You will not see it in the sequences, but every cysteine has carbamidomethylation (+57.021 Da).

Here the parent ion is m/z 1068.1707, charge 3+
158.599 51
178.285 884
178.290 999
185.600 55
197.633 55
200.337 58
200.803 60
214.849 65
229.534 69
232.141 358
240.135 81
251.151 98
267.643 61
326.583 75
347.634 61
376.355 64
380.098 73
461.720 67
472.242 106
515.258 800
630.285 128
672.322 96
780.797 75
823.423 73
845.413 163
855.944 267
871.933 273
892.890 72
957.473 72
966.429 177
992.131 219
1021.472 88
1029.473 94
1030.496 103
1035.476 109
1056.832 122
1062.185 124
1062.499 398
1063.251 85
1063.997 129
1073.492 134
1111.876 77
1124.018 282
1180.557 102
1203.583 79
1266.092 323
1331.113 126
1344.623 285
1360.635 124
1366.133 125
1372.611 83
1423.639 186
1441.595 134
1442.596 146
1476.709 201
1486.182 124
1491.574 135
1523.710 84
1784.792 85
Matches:
- VEKDAEGNITTIFCTYDADTLSKDPADGR [near certain]
Mods: only the fixed ones
Mass error: +4.1 ppm
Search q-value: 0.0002
Organism: Escherichia coli
Observed mass: 3201.490 Da
Order not fixed by the main ion series: V1-E2, A5-E6, G7-N8, T11-I12, C14-T15, D17-L21, S22-K23, P25-D27, G28-R29
Fragment ions: y2 (232.14) | b4 (472.24) | y5 (515.26) | y6 (630.29) | b6 (672.32) | y8 (845.41) | y16++ (892.89) | y17++ (966.43) | y27+++ (992.13) | parent-NH3+++ (1062.50) | y19++ (1073.49) | y20++ (1124.02) | y21++ (1180.56) | y23++ (1266.09) | b24++ (1344.62) | y13 (1360.64) | y25++ (1366.13) | y26++ (1423.64) | b27++ (1486.18) | y14 (1523.71) | y16 (1784.79)

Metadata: Sampled organism(s): Escherichia coli. Sample details: fraction: peptide SEC fraction 7. The protease used was trypsin. The mass spectrometer used was Orbitrap Fusion Lumos, with HCD as the fragmentation method.